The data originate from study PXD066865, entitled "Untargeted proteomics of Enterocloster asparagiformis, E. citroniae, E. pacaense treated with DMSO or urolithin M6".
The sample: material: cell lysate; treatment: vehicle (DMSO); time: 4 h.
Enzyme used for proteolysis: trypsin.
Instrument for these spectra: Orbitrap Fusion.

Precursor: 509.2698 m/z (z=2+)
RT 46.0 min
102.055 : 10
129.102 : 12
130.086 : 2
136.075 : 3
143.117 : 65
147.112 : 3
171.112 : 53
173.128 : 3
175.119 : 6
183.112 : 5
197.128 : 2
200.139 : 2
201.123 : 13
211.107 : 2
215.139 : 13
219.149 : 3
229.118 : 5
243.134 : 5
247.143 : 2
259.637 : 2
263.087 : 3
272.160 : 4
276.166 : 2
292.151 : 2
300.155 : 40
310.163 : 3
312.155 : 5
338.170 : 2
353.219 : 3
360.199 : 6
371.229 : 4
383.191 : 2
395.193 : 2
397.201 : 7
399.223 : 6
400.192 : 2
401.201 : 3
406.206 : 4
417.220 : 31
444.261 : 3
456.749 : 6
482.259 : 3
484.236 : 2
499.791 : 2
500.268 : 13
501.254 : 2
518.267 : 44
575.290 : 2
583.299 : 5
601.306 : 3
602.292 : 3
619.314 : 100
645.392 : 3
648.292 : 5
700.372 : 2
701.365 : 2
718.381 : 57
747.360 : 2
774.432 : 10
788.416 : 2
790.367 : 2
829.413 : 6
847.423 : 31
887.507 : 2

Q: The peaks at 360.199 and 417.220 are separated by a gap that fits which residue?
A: The gap comes to 57.021. The residue that fits is glycine (G), residue mass 57.021.

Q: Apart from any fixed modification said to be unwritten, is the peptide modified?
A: Negative.

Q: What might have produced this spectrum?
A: GLEVTTGGQR
ID confidence: 0.99

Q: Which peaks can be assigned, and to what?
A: {"imm. E": 102.055, "a2": 143.117, "b2": 171.112, "int(VT-CO)": 173.128, "y1": 175.119, "int(VT-H2O)": 183.112, "int(VT)": 201.123, "int(EV-H2O)": 211.107, "int(LE-CO)": 215.139, "int(EV)": 229.118, "int(LE)": 243.134, "y5^2+": 259.637, "a3": 272.160, "b3": 300.155, "y6^2+": 310.163, "y3": 360.199, "a4": 371.229, "b4": 399.223, "y4-NH3": 400.192, "y4": 417.220, "b5-H2O": 482.259, "b5": 500.268, "y5": 518.267, "y6-H2O": 601.306, "y6-NH3": 602.292, "y6": 619.314, "y7-H2O": 700.372, "y7": 718.381, "y8-H2O": 829.413, "y8": 847.423}